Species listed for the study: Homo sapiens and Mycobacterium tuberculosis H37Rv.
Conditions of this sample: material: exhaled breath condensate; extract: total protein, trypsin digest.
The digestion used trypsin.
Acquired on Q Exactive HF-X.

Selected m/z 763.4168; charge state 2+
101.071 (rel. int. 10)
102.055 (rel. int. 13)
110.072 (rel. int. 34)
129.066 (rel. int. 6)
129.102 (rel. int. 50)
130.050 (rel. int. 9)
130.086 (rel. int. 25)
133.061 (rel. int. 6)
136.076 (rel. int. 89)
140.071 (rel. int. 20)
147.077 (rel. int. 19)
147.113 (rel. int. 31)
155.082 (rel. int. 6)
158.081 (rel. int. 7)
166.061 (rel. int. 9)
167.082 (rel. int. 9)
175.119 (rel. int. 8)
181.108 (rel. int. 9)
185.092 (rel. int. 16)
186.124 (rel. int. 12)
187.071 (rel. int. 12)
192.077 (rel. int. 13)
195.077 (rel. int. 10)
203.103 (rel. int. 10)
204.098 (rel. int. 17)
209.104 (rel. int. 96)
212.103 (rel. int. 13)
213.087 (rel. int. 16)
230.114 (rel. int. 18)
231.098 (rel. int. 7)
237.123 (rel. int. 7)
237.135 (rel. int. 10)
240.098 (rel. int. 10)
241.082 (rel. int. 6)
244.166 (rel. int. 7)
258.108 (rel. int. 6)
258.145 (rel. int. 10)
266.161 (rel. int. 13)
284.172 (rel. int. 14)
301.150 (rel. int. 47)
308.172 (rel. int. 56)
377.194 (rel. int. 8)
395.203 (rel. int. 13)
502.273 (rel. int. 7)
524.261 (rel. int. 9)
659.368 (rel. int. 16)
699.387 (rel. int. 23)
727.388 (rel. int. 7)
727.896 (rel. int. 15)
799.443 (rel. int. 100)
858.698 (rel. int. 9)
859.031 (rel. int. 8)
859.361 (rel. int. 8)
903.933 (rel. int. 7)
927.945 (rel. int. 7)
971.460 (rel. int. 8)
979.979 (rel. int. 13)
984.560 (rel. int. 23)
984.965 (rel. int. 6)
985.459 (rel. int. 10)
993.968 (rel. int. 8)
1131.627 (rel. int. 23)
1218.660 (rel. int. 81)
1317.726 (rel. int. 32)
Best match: AHVSFK(+57.02)PTVAQQR
Chance of being right: 0.90
PTMs: carbamidomethylation on K6
Bonds covered: 8 of 12
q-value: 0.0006
Taxon: Homo sapiens
Measured neutral mass: 1524.819 Da
Order not fixed by the main ion series: P7-V9, A10-Q12
Ion assignments:
101.071  Q immonium
110.072  H immonium
175.119  y1
181.108  a2
209.104  b2
237.135  HV internal
308.172  b3
377.194  b4-H2O
395.203  b4
502.273  y4
524.261  b5-H2O
659.368  y11²⁺
727.388  b6
727.896  y12²⁺
799.443  y7
984.560  y8
1131.627  y9
1218.660  y10
1317.726  y11